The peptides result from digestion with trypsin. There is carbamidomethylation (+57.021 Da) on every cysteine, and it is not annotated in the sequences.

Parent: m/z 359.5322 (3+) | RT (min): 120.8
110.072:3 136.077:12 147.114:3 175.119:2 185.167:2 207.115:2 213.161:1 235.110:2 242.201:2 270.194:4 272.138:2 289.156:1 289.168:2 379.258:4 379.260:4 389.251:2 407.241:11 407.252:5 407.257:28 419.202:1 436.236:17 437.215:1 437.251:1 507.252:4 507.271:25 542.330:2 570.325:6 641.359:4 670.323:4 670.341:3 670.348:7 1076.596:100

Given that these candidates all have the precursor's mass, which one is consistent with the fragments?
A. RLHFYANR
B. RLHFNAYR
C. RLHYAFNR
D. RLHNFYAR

C, RLHYAFNR.

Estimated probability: 99%
Fragment ions: {"110.072": "imm. H", "136.077": "imm. Y", "175.119": "y1", "242.201": "a2", "270.194": "b2", "272.138": "y2-NH3", "289.156": "y2", "379.258": "a3", "389.251": "b3-H2O", "407.252": "b3", "419.202": "y3-NH3", "436.236": "y3", "507.271": "y4", "542.330": "a4", "570.325": "b4", "641.359": "b5", "670.323": "y5"}